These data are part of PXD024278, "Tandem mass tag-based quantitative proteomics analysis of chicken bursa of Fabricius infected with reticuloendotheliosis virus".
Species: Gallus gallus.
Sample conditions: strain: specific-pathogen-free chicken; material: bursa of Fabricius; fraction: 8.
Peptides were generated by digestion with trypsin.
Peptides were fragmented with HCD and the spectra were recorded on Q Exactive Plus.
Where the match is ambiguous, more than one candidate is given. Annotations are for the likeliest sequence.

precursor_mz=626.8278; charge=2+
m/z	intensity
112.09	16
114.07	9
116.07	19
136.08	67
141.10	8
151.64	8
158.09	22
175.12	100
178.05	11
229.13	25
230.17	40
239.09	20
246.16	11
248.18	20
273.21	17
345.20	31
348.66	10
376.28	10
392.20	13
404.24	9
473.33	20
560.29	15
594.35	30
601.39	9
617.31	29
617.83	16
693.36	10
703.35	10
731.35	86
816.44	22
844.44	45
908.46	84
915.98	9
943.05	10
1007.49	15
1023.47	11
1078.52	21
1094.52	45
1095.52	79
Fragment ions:
- y(1) +R, 175.12
- y(2) +A, 246.16
- y(6), 693.36
- y(8) +SQ, 908.46
- b(1) +(+229.16)-D, 345.20
- b(3) +SQ, 560.29
- b(4) +G, 617.31
- b(5) +N, 731.35
- b(6) +I, 844.44
- b(7) +Y, 1007.49
- b(8) +A, 1078.52
- y(1)-17, 158.09
- y(2)-17, 229.13
- y(3)-17, 392.20
- a(2), 404.24
- a(5), 703.35
- a(6), 816.44
- prec-18^2+, 617.83
- R-17 immonium, 112.09
- Y immonium, 136.08
- whole tag, 230.17
Candidate: (+229.16)-DSQGNIYAR - 99%
Precursor error: -0.0 ppm
Bond coverage: 7 of 8
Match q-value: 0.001
Species: Gallus gallus
Order not shown by the fragments: S2-Q3